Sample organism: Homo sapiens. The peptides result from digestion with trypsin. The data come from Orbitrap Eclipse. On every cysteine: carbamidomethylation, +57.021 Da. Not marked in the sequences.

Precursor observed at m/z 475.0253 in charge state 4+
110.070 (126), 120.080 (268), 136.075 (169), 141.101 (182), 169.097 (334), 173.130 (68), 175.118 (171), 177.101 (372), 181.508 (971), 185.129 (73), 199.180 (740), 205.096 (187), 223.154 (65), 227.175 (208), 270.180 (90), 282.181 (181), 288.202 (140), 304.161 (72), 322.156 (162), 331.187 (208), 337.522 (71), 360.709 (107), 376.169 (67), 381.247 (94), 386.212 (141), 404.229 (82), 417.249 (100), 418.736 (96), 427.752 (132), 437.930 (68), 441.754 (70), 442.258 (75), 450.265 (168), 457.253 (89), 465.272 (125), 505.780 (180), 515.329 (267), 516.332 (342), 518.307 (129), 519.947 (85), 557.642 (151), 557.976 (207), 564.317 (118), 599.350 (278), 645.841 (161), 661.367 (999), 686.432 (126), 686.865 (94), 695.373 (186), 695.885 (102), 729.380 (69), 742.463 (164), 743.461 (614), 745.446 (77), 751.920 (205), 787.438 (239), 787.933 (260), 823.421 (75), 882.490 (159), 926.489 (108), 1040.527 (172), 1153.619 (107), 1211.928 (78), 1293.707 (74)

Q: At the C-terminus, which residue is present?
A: Arginine, written R.

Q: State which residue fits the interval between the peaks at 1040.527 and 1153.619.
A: The spacing comes out at 113.092. That corresponds to leucine or isoleucine (L/I), residue mass 113.084.

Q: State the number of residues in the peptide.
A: Number of residues: 16.

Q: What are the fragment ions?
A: 175.118 -> y1; 304.161 -> y2; 417.249 -> y3; 564.317 -> y4; 661.367 -> y5; 331.187 -> y5++; 926.489 -> y7; 1040.527 -> y8; 1153.619 -> y9; 645.841 -> y10++; 695.373 -> y11++; 751.920 -> y12++; 787.438 -> y13++; 557.642 -> y14+++; 227.175 -> b2; 386.212 -> y6-H2O++; 686.865 -> y11-NH3++; 199.180 -> a2; 282.181 -> int. LPA; 381.247 -> int. PAIV; 518.307 -> int. PAIVH; 110.070 -> immonium H; 120.080 -> immonium F; 557.976 -> y14+++ iso1; 787.933 -> y13++ iso1

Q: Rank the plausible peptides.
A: LLPAIVHINHQPFLER
How sure: 0.99

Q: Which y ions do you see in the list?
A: y1, y2, y3, y4, y5, y7, y8, y9, y10, y11, y12, y13 and y14.